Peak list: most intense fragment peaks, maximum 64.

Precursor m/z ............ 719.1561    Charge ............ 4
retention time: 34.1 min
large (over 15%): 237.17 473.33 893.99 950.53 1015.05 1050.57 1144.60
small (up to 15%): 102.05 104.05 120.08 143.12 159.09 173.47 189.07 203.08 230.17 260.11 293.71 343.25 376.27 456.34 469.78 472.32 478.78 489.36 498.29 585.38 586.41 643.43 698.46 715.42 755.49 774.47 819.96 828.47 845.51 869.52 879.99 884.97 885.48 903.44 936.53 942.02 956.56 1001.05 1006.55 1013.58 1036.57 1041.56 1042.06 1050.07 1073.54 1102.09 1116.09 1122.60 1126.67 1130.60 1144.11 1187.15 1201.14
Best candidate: [+229.1629]-LIEIGNSGIFRPEMLEAMGLPK[+229.1629] (near certain, 99%)
PTMs: a TMT 6/10/11-plex tag on the N-terminus and a TMT 6/10/11-plex tag on K22
Molecular formula: C124[13C]8H219N29[15N]2O35S2
Error: -0.3 ppm
Explained intensity: 89%
Cleavages seen: 19 of 21
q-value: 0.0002
Protein: Phenylalanine--tRNA ligase alpha subunit (CTHT_0027130, G0S6W7)
Taxon: Chaetomium thermophilum
Observed mass: 2872.595 Da
Stretches of unproven order: F10-R11, P12-E13
Peak annotations:
* 102.05 = immonium E
* 104.05 = immonium M
* 120.08 = immonium F
* 189.07 = internal MG
* 203.08 = internal AM
* 230.17 = whole tag
* 237.17 = y2 2+
* 260.11 = internal AMG
* 293.71 = y3 2+
* 343.25 = b1
* 376.27 = y1
* 456.34 = b2
* 473.33 = y2
* 585.38 = b3
* 586.41 = y3
* 643.43 = y4
* 698.46 = b4
* 715.42 = b11 2+
* 755.49 = b5
* 774.47 = y5
* 819.96 = b13-NH3 2+
* 828.47 = b13 2+
* 845.51 = y6
* 869.52 = b6
* 885.48 = b14-NH3 2+
* 893.99 = b14 2+
* 942.02 = b15-NH3 2+
* 950.53 = b15 2+
* 956.56 = b7
* 1013.58 = b8
* 1015.05 = b16 2+
* 1041.56 = b17-H2O 2+
* 1042.06 = b17-NH3 2+
* 1050.57 = b17 2+
* 1116.09 = b18 2+
* 1126.67 = b9
* 1144.60 = b19 2+
* 1201.14 = b20 2+

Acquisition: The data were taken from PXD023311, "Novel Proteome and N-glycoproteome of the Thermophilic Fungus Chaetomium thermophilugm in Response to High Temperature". Material from Thermochaetoides thermophila was analysed. Sample details: strain: CGMCC 3.17990; material: mycelium; medium: CCM medium; time: 3 days growth; temperature: 30, 50 and 55 °C mixed in one TMT set; fraction: 3. For digestion, trypsin was used. MS2 spectra: HCD, acquired on Q Exactive Plus.